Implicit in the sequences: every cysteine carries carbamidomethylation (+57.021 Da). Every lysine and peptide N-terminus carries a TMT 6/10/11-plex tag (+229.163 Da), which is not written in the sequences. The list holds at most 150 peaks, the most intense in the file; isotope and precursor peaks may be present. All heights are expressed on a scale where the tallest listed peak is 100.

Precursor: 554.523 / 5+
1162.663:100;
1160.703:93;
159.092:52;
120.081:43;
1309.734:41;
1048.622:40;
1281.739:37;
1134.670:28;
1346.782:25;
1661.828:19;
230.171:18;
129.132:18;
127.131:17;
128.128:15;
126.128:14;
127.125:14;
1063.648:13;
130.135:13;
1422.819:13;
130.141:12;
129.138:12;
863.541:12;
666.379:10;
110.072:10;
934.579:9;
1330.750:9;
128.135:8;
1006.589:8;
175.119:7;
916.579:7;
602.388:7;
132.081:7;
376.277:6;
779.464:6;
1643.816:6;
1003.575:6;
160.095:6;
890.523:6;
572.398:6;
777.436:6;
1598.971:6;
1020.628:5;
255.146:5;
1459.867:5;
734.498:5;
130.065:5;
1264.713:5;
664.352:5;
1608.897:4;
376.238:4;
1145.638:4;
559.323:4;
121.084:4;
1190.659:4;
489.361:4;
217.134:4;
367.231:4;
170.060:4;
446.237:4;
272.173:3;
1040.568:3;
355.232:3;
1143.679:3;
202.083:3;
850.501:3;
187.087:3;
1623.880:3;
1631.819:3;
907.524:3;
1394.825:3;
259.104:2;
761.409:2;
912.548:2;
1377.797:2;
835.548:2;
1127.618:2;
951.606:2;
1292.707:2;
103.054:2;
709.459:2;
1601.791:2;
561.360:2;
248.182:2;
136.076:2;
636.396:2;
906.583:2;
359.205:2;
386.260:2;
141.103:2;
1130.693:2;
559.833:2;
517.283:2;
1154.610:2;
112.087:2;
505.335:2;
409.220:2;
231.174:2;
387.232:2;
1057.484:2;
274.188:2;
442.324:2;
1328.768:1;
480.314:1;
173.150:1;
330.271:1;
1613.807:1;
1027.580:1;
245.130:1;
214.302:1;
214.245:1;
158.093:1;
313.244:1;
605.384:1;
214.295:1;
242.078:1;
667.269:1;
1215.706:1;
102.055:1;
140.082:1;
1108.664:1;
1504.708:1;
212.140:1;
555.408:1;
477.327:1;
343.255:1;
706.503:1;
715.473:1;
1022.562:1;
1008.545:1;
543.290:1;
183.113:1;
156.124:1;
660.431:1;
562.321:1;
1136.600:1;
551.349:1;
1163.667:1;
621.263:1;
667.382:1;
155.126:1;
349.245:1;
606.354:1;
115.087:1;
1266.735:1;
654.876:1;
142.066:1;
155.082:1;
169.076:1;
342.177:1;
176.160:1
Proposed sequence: FKEANNFLWPFKLSSPR (confidence 99%)
Mods: only the fixed ones | Calculated mass: 2767.5782 Da | Share of listed intensity explained: 75% | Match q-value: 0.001 | Observed mass: 2767.579 Da
Peak identities: b6 (1162.663), y8 (1160.703), immonium W (159.092), immonium F (120.081), b7 (1309.734), b5 (1048.622), a7 (1281.739), a6 (1134.670), y9 (1346.782), tag ion (230.171), reporter ion (129.132), reporter ion (127.131), reporter ion (128.128), reporter ion (126.128), reporter ion (127.125), y7 (1063.648), reporter ion (130.135), b8 (1422.819), reporter ion (130.141), reporter ion (129.138), b3 (863.541), b4 (934.579), reporter ion (128.135), y1 (175.119), y6 (916.579), int(PFK) (602.388), immonium W iso1 (160.095), a5 (1020.628), y2-NH3 (255.146), y10 (1459.867), b2 (734.498), b9 (1608.897), b6-NH3 (1145.638), y5 (559.323), immonium F iso1 (121.084), int(PF-CO) (217.134), y4 (446.237), y2 (272.173), y8-NH3 (1143.679), a8 (1394.825), a3 (835.548), b7-NH3 (1292.707), a4 (906.583), y3 (359.205), immonium R-NH3 (112.087), int(FK) (505.335), tag ion iso1 (231.174), y9-H2O (1328.768), int(PF) (245.130), y1-NH3 (158.093), immonium E (102.055), a2 (706.503), int(PFKL) (715.473), b6 iso1 (1163.667), a1 (349.245), y3-NH3 (342.177)

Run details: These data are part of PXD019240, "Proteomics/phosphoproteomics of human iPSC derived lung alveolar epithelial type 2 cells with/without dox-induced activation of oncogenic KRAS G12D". Sample source (organism): Homo sapiens. Recorded for this sample: strain: iPSC line with NKX2-1 GFP and SFTPC tdTomato reporters; material: iPSC-derived alveolar epithelial type 2 cells; genotype: doxycycline-inducible KRAS G12D in AAVS1; extract: whole proteome; tmt mix: doxycycline vs vehicle. Digestion was done with trypsin. Analysis was carried out on Q Exactive HF-X. Where isotope peaks gave a fragment's charge, it was converted to its singly charged m/z.